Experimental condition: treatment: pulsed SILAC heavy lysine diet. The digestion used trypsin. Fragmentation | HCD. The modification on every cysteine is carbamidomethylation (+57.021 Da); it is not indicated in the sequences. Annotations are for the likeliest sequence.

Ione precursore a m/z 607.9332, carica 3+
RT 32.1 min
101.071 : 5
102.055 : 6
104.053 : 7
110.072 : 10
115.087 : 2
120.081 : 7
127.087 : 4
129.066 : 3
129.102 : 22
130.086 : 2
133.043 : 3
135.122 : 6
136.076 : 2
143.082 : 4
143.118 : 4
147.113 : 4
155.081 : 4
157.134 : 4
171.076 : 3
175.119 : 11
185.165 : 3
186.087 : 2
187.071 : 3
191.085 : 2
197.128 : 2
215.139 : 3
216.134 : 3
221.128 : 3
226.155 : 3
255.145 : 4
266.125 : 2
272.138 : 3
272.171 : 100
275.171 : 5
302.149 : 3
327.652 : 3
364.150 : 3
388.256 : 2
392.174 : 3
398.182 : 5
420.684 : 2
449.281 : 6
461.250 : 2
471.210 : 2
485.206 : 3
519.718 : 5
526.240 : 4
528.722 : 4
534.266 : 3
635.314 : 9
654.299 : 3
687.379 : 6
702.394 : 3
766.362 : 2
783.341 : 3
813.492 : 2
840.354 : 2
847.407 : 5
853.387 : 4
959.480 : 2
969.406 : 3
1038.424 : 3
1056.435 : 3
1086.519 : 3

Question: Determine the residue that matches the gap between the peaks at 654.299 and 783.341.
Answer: Observed 129.042, residue mass 129.043, matched to glutamate (E).

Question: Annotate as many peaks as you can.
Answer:
175.119	y1+
272.171	y2+
534.266	y4+
635.314	y5+
766.362	y6+
853.387	y7+
398.182	b3+
526.240	b4+
654.299	b5+
327.652	b5++
783.341	b6+
392.174	b6++
420.684	b7++
969.406	b8+
485.206	b8++
1056.435	b9+
528.722	b9++
255.145	y2-NH3+
1038.424	b9-H2O+
519.718	b9-H2O++
187.071	int EG
266.125	int HQ
364.150	int TFD
101.071	Imm-Q
102.055	Imm-E
104.053	Imm-M
110.072	Imm-H
120.081	Imm-F
136.076	Imm-Y

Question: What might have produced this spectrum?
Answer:
1. PYHQQEGESMTFDPR, probability 99%

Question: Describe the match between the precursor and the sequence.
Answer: The calculated value is m/z 607.9335, and the resulting error is -0.6 ppm.